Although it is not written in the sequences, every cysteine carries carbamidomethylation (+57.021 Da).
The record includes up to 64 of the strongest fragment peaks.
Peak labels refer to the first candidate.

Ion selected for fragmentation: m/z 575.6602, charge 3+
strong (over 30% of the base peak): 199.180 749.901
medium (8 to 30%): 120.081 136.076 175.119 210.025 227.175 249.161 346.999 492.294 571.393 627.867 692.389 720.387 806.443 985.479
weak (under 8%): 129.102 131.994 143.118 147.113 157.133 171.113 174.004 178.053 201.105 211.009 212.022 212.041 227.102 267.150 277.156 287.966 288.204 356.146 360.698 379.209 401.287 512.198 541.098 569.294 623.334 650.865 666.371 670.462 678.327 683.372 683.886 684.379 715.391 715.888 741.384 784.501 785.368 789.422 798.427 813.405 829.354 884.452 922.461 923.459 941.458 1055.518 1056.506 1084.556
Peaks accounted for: 175.12 [y1], 288.20 [y2], 401.29 [y3], 571.39 [y5], 670.46 [y6], 784.50 [y7], 627.87 [y12^2], 692.39 [y13^2], 749.90 [y14^2], 806.44 [y15^2], 227.18 [b2], 941.46 [b9], 1055.52 [b10], 741.38 [y14-NH3^2], 923.46 [b9-H2O], 199.18 [a2], 143.12 [internal GI-CO], 171.11 [internal GI]
Hits:
- LLDEGRAGENVGILLR (0.99)
Monoisotopic mass: 1723.9581 Da
Precursor mass error: +0.4 ppm
Explained intensity: 60%
Bonds covered: 10 of 15
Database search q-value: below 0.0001
Order not shown by the fragments: G5-E9, G12-I13
Probable second peptide in the scan: LYEPEEENPMLGFR (3+, m/z 575.27): 277.16 [b2], 379.21 [y3], 492.29 [y4], 623.33 [y5], 720.39 [y6]

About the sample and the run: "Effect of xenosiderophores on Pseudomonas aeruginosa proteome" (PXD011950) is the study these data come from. Source species: Pseudomonas aeruginosa PAO1. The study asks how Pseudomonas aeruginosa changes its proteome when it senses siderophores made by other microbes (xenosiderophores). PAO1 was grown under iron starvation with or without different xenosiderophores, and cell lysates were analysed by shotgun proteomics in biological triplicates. Digestion protease: trypsin. The peptides were measured on Q Exactive.